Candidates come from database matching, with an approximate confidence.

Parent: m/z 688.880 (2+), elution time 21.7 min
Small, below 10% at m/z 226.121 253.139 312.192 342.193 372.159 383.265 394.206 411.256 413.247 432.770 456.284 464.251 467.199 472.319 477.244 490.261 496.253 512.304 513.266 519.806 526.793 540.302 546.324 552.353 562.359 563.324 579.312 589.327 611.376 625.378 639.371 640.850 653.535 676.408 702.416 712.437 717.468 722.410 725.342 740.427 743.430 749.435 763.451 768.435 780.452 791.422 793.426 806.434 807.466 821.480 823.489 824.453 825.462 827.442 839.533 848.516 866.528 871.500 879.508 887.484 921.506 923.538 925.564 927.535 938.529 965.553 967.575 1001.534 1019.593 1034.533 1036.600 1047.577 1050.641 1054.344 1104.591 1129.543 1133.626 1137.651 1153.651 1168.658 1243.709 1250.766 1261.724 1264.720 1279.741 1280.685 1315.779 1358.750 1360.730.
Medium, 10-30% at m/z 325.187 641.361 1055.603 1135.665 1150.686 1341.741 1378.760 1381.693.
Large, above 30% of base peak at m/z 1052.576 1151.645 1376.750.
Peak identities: no ion series assigned
Proposed sequence: no peptide assigned

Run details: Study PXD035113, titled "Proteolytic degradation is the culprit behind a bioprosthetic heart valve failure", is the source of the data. Sample: Homo sapiens. The proteins underwent trypsin digestion. Spectra were acquired on maXis.